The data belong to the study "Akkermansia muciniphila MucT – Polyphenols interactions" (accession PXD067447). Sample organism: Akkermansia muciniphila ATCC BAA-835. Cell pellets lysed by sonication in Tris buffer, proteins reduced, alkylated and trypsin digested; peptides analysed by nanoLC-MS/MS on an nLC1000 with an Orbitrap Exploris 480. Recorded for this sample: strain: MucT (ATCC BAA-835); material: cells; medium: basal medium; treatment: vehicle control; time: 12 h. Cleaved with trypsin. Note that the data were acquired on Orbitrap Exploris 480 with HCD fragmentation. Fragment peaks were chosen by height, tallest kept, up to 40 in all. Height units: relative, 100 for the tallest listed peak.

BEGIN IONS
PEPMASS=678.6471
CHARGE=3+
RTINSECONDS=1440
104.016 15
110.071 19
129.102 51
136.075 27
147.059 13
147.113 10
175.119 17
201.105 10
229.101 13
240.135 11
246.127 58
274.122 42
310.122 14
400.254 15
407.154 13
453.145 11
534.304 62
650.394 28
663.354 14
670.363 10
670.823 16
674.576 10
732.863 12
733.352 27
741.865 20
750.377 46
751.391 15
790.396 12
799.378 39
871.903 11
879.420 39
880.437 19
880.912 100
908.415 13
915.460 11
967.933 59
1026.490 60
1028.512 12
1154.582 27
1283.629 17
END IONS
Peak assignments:
ion	m/z
y1	175.12
y4	534.30
y6	750.38
y7	879.42
y8	1026.49
y9	1154.58
y10	1283.63
y12^2	741.87
y13^2	799.38
y14^2	880.91
y15^2	967.93
b2	274.12
y6-NH3	733.35
y12-H2O^2	732.86
y14-H2O^2	871.90
a2	246.13
int(YDQ)	407.15
int(C(pam)YD)	453.15
Imm-Y	136.08
What it could be:
- VC(pam)YDQAEKFESEPVYR 90%
Monoisotopic mass: 2032.9200 Da
Precursor error: -0.3 ppm
Cleavages seen: 11 of 15
From protein: Uncharacterized protein (Amuc_1034, B2UQX5)
Position in protein: 166-181
Precursor neutral mass: 2032.919 Da
Order not fixed by the main ion series: Q5-A6, S11-E12, P13-Y15